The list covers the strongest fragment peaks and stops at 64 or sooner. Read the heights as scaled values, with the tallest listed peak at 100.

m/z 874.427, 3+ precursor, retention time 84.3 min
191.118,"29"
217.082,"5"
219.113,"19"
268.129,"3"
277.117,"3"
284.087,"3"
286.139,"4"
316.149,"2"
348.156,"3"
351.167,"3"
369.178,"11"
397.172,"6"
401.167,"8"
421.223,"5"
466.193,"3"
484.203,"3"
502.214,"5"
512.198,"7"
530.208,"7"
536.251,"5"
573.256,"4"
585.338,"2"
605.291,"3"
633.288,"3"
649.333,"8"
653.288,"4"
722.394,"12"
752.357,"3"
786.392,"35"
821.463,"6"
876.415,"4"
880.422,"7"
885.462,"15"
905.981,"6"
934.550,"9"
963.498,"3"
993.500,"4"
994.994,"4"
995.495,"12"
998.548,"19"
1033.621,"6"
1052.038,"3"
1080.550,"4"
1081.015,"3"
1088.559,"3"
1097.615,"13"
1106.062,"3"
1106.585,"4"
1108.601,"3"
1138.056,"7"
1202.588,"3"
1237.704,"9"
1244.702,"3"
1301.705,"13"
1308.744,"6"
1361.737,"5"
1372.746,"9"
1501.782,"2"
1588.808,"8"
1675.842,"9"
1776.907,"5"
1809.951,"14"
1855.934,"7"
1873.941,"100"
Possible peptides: {"AFEN[Deamidated]GLDPTSSEAGFVLVHIDM[Oxidation]VR": "likely, 80%", "something unlisted": "long shot, 20%"}
Ion assignments:
- 191.118: a2
- 217.082: internal SE
- 219.113: b2
- 277.117: internal FE
- 286.139: internal N[Deamidated]GL
- 348.156: b3
- 401.167: internal N[Deamidated]GLD
- 421.223: y3
- 502.214: internal PTSSE
- 536.251: y4
- 573.256: internal PTSSEA
- 585.338: y5-CH4SO
- 605.291: a6
- 633.288: b6
- 649.333: y5
- 722.394: y6-CH4SO
- 786.392: y6
- 821.463: y7-CH4SO
- 885.462: y7
- 934.550: y8-CH4SO
- 994.994: y18++
- 998.548: y8
- 1033.621: y9-CH4SO
- 1097.615: y9
- 1237.704: y11-CH4SO
- 1301.705: y11
- 1308.744: y12-CH4SO
- 1372.746: y12
- 1501.782: y13
- 1588.808: y14
- 1675.842: y15
- 1776.907: y16
- 1809.951: y17-CH4SO
- 1855.934: y17-H2O
- 1873.941: y17

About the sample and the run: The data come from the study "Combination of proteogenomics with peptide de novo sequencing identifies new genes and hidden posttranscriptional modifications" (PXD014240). Organism(s): Sordaria macrospora. Sample conditions: strain: R19027 (wild type); genotype: wild type; genome: PRJNA391581; material: mycelium; time: 7 days; medium: BMM liquid medium; method: trypsin digestion, pH 8. Peptides were generated by digestion with trypsin.